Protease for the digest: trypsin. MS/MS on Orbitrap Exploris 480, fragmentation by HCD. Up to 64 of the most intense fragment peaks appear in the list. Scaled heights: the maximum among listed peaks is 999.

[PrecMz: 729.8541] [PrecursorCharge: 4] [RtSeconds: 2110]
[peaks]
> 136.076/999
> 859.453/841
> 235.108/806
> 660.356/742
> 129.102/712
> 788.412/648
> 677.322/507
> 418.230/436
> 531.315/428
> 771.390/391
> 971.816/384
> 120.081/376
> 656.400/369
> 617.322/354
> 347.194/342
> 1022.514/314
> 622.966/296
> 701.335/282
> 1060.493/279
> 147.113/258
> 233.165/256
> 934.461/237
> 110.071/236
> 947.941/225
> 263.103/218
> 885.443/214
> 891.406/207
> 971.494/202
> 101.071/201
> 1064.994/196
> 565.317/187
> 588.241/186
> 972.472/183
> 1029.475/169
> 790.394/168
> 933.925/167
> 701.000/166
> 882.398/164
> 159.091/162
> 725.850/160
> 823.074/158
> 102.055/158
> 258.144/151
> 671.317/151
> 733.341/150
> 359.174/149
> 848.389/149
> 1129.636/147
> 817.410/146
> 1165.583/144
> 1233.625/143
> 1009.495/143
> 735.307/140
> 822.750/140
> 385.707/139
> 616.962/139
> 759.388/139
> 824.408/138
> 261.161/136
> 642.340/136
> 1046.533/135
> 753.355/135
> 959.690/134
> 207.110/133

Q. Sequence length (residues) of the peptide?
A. 25 amino acid residues.

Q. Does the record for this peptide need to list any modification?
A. No, nothing to report.

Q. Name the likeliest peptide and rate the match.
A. DFSTHFSLDNMRKDSIYAQELAAEK
Confidence: firm, 99%

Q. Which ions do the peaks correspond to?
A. Imm-Q = 101.071, Imm-E = 102.055, Imm-H = 110.071, Imm-F = 120.081, y_1-H2O = 129.102, Imm-Y = 136.076, y_1 = 147.113, a_2 = 235.108, y_2-H2O = 258.144, b_2 = 263.103, y_3 = 347.194, y_7-H2O++ = 385.707, y_4 = 418.230, y_5 = 531.315, b_5 = 588.241, y_6-H2O = 642.340, y_6 = 660.356, b_6 = 735.307, y_7-NH3 = 771.390, y_7 = 788.412, y_21+++ = 822.750, y_8 = 859.453, b_15-H2O++ = 882.398, y_23+++ = 885.443, b_15++ = 891.406, y_24+++ = 934.461, b_16++ = 947.941, y_9 = 1022.514, b_17++ = 1029.475, b_18++ = 1064.994, y_21++ = 1233.625

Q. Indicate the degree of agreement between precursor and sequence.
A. The calculated m/z equals 729.8513; accordingly, the error equals +3.9 ppm.

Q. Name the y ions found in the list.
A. y1, y3, y4, y5, y6, y7, y8, y9, y21, y23 and y24.

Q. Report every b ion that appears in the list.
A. b2, b5, b6, b15, b16, b17 and b18.

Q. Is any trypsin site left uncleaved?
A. 2 found, after R12 and K13.